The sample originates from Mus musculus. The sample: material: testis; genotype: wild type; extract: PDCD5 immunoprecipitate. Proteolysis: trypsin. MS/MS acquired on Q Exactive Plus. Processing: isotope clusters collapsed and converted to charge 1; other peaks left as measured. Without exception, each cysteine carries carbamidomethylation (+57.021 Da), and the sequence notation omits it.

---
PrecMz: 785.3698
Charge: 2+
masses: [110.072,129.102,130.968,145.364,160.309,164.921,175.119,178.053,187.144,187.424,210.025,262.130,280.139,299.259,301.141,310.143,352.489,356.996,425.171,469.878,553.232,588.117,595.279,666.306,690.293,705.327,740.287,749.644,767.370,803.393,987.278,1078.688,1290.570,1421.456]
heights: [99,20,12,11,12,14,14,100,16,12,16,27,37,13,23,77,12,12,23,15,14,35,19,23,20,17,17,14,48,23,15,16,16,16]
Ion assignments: y2 +M(diox)K = 310.143 | y3 +D = 425.171 | y5 +GL = 595.279 | y6 +A = 666.306 | y7 +T = 767.370 | b3 +AAH = 280.139 | b6 +SEG = 553.232 | b7 +H = 690.293 | b8 +I = 803.393 | y1-H2O = 129.102 | y13-H2O^2 = 705.327 | b3-H2O = 262.130 | H immonium = 110.072
Possible peptides: {"AAHSEGHITAGLDM(diox)K": "good"}
Modifications: dioxidation on M14
Molecular formula: C64H104N20O24S
Monoisotopic mass: 1568.7253 Da
Error: -0.2 ppm
Cleavages seen: 8 of 14
Species: Mus musculus
Neutral mass: 1568.725 Da
Order not fixed by the main ion series: A1-H3, S4-G6, G11-L12, M14-K15